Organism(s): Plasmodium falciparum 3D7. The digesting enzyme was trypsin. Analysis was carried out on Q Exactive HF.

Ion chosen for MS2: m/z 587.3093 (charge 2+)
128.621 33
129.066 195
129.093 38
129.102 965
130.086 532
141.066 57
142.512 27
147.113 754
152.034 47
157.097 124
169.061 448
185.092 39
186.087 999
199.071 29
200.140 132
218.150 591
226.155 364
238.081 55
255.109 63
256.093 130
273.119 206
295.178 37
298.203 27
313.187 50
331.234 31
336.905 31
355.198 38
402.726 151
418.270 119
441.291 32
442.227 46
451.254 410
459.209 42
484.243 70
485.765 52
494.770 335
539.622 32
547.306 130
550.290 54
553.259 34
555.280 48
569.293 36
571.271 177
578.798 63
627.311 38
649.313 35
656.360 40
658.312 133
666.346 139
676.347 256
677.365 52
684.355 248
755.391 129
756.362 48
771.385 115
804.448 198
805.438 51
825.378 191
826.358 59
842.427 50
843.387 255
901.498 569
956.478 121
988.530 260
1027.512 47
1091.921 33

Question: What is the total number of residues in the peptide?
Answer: 11 residues long.

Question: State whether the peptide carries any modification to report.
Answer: No.

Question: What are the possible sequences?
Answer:
- GQSPKEESIAK - 0.99

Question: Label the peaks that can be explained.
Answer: 147.113 y_1, 218.150 y_2, 331.234 y_3, 418.270 y_4, 547.306 y_5, 676.347 y_6, 804.448 y_7, 402.726 y_7^2, 901.498 y_8, 451.254 y_8^2, 988.530 y_9, 494.770 y_9^2, 186.087 b_2, 273.119 b_3, 627.311 b_6, 756.362 b_7, 843.387 b_8, 956.478 b_9, 1027.512 b_10, 129.102 y_1-18, 130.086 y_1-17, 200.140 y_2-18, 485.765 y_9-18^2, 550.290 y_10-17^2, 169.061 b_2-17, 255.109 b_3-18, 256.093 b_3-17, 825.378 b_8-18, 826.358 b_8-17, 578.798 parent-17^2, 157.097 int. SP-28, 185.092 int. SP, 226.155 int. PK, 295.178 int. SPK-18, 313.187 int. SPK, 355.198 int. PKE, 442.227 int. SPKE, 459.209 int. EESI, 484.243 int. PKEE, 571.271 int. PKEES, 684.355 int. PKEESI

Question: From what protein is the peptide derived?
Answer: Small ribosomal subunit protein uS2 (RPS2, Q8IJD4), residues 6 to 16.

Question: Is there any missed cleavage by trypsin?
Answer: The number of missed sites is 1: after K5.

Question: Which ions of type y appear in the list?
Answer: y1, y2, y3, y4, y5, y6, y7, y8 and y9.

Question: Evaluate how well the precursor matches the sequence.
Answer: Since the calculated m/z is 587.3091, the error works out to +0.3 ppm.